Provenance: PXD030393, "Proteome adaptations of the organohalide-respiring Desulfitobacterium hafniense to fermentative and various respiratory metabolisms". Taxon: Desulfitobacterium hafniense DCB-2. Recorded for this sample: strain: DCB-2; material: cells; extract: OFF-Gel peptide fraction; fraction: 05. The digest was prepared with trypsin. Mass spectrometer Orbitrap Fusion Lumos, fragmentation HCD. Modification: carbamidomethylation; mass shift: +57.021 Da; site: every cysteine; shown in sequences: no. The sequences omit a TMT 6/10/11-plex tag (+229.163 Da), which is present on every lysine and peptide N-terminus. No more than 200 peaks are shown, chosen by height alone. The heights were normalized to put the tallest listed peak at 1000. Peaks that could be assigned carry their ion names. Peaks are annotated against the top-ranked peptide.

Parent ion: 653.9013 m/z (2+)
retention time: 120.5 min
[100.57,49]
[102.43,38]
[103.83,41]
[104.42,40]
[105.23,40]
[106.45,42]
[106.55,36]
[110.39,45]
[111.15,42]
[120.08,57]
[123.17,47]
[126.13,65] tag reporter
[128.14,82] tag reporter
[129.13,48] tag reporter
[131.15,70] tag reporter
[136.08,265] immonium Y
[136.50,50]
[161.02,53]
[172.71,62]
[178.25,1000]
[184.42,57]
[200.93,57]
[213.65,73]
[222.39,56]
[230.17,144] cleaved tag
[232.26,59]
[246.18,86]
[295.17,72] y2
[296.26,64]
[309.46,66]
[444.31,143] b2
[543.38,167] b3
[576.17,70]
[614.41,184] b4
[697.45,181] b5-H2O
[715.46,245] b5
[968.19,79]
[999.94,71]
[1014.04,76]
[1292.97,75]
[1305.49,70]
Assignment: TLVATLPSYL
Match probability: 0.99
Alternatives: none
Chemical formula: C59[13C]4H104N11[15N]O17
Calculated mass: 1305.7747 Da
Precursor error: +10.2 ppm
Intensity explained: 39%
Organism: Desulfitobacterium hafniense
Measured neutral mass: 1305.788 Da